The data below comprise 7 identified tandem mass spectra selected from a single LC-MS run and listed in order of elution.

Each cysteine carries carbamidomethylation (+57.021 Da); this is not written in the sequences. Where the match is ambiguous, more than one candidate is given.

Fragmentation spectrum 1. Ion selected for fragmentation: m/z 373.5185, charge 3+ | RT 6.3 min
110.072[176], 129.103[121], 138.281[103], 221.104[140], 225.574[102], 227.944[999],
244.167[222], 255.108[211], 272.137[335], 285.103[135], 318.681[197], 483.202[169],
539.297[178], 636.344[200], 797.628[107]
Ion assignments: [(244.167, "y2"), (539.297, "y5"), (636.344, "y6"), (318.681, "y6++"), (285.103, "b2"), (483.202, "b4"), (129.103, "y1-H2O"), (221.104, "b2-CH4SO"), (110.072, "imm(H)")]
Leading candidate: M[Oxidation]HPTPASHPK [90%]

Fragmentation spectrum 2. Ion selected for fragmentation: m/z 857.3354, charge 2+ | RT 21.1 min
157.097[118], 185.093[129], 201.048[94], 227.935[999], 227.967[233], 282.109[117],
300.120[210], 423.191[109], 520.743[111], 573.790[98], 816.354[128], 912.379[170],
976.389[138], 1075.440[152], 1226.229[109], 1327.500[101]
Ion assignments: [(423.191, "y3"), (816.354, "y6"), (976.389, "y7"), (1327.500, "y10"), (185.093, "b2"), (300.120, "b3"), (912.379, "y7-CH4SO"), (1075.440, "y8-CH4SO"), (282.109, "b3-H2O"), (157.097, "a2")]
Leading candidate: SPDSSTYCYETM[Oxidation]EK [90%]

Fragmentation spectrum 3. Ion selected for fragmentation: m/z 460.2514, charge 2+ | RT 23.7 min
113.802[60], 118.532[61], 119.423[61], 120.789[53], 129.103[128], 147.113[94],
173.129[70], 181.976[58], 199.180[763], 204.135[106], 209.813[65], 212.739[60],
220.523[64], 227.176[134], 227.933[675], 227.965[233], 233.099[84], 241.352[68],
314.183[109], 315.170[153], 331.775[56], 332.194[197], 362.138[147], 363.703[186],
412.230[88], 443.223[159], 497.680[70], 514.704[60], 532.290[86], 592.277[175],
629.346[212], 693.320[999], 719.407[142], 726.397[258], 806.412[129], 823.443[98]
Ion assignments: [(147.113, "y1"), (204.135, "y2"), (332.194, "y3"), (592.277, "y5"), (693.320, "y6"), (806.412, "y7"), (227.176, "b2"), (129.103, "y1-H2O"), (314.183, "y3-H2O"), (315.170, "y3-NH3"), (443.223, "y4-H2O"), (199.180, "a2"), (362.138, "TME internal")]
Leading candidate: LITMEQGK [99%]

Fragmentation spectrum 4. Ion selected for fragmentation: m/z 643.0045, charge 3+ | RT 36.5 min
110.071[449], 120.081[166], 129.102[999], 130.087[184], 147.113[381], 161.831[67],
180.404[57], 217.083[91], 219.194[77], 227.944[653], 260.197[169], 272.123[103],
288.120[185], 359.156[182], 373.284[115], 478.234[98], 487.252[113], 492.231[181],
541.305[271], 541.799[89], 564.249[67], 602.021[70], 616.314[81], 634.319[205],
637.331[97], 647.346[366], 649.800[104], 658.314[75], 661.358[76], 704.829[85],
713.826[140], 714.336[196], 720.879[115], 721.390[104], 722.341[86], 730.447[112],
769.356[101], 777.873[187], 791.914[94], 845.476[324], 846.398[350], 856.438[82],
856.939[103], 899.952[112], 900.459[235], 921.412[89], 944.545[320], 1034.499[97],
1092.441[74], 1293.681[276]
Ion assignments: [(147.113, "y1"), (260.197, "y2"), (373.284, "y3"), (730.447, "y6"), (845.476, "y7"), (944.545, "y8"), (541.305, "y9++"), (1293.681, "y11"), (647.346, "y11++"), (720.879, "y12++"), (791.914, "y14++"), (856.438, "y15++"), (899.952, "y16++"), (487.252, "b5"), (634.319, "b6"), (846.398, "b8"), (492.231, "b9++"), (649.800, "b12++"), (713.826, "b13++"), (777.873, "b14++"), (129.102, "y1-H2O"), (130.087, "y1-NH3"), (616.314, "b6-H2O"), (714.336, "b7-NH3"), (704.829, "b13-H2O++"), (769.356, "b14-NH3++"), (637.331, "parent-NH3+++"), (217.083, "SE internal"), (272.123, "EAA internal"), (288.120, "SEA internal"), (359.156, "SEAA internal"), (110.071, "imm(H)"), (120.081, "imm(F)"), (856.939, "y15++ M+1"), (900.459, "y16++ M+1")]
Leading candidate: KSEAAFPDHVDTQQLIK [99%]

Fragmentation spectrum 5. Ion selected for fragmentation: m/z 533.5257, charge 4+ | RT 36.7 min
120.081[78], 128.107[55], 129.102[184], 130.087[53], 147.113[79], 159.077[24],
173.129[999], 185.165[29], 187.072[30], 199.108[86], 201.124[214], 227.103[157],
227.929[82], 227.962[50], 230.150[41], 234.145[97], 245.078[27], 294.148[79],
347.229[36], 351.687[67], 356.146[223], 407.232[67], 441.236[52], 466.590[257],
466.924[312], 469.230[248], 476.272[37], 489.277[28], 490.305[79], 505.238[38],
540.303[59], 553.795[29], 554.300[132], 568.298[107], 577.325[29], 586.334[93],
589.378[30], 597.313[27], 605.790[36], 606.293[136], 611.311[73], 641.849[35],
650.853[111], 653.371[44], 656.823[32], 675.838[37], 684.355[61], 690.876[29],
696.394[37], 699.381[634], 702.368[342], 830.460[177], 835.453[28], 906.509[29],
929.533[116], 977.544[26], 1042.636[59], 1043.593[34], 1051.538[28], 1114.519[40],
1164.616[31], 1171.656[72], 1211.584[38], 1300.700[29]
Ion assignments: [(147.113, "y1"), (294.148, "y2"), (407.232, "y3"), (554.300, "y4"), (653.371, "y5"), (906.509, "b8"), (977.544, "b9"), (489.277, "b9++"), (553.795, "b10++"), (611.311, "b11++"), (675.838, "b12++"), (129.102, "y1-H2O"), (130.087, "y1-NH3"), (230.150, "y2-CH4SO"), (490.305, "y4-CH4SO"), (185.165, "a2"), (120.081, "imm(F)")]
Leading candidate: LVHDKELAAEDEQVFLM[Oxidation]K [90%]
Probable co-eluting peptide: TVPEELVKPEELSK (3+, m/z 533.30): b2 201.124, y2 234.145, y3 347.229, y4 476.272, y6 702.368, y7 830.460, y8 929.533, y10 1171.656, y11 1300.700

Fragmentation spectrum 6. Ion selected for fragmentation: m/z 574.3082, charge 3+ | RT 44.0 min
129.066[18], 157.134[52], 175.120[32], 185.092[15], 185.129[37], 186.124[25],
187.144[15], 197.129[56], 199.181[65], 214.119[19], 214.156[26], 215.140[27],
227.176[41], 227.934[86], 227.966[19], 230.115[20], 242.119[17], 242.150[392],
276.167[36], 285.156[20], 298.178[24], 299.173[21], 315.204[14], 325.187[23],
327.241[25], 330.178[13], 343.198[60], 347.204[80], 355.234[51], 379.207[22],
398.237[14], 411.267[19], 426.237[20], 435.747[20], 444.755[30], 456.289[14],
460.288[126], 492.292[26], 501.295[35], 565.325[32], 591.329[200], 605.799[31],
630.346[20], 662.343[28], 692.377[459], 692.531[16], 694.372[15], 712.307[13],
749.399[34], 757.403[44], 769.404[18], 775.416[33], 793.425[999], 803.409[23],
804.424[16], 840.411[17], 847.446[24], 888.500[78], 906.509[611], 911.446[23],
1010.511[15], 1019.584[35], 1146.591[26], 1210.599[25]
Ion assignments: [(175.120, "y1"), (712.307, "y5"), (840.411, "y6"), (911.446, "y7"), (1010.511, "y8"), (1210.599, "y10"), (605.799, "y10++"), (662.343, "y11++"), (804.424, "y14++"), (185.129, "b2"), (299.173, "b3"), (398.237, "b4"), (847.446, "y7-CH4SO"), (1146.591, "y10-CH4SO"), (630.346, "y11-CH4SO++"), (694.372, "b7-NH3"), (157.134, "a2")]
Leading candidate: IANVIAEVAKNEFM[Oxidation]R [90%]
Probable co-eluting peptide: GAILTTMLATR (2+, m/z 574.33): b2 129.066, b3 242.150, y2 276.167, y3 347.204, b4 355.234, y4 460.288, y5 591.329, y6 692.377, y7 793.425, y8 906.509

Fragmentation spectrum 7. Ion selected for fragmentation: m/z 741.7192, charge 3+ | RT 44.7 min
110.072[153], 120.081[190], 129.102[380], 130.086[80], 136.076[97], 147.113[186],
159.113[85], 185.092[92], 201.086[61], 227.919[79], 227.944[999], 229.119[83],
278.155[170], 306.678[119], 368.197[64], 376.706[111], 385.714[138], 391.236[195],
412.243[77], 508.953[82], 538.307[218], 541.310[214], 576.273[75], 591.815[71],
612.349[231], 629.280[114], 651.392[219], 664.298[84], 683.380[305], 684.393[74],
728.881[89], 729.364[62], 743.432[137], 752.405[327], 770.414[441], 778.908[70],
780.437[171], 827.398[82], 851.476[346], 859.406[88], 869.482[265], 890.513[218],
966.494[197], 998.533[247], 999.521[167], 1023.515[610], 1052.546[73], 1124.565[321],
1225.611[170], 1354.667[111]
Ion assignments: [(147.113, "y1"), (278.155, "y2"), (391.236, "y3"), (538.307, "y4"), (651.392, "y5"), (780.437, "y6"), (851.476, "y7"), (966.494, "y8"), (1023.515, "y9"), (1124.565, "y10"), (1225.611, "y11"), (1354.667, "y12"), (541.310, "b5"), (612.349, "b6"), (306.678, "b6++"), (683.380, "b7"), (770.414, "b8"), (385.714, "b8++"), (869.482, "b9"), (998.533, "b10"), (129.102, "y1-H2O"), (130.086, "y1-NH3"), (752.405, "b8-H2O"), (376.706, "b8-H2O++"), (591.815, "b12-H2O++"), (201.086, "AE internal"), (229.119, "VE internal"), (120.081, "imm(F)")]
Leading candidate: KNGQLAASVETTGDAELFLMK [99%]

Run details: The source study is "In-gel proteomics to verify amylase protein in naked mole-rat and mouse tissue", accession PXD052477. Species in the dataset: Mus musculus and Heterocephalus glaber. The sample: extract: in-gel tryptic digest. For digestion, trypsin was used. Tandem mass spectra were obtained on Orbitrap Exploris 480 by means of HCD fragmentation.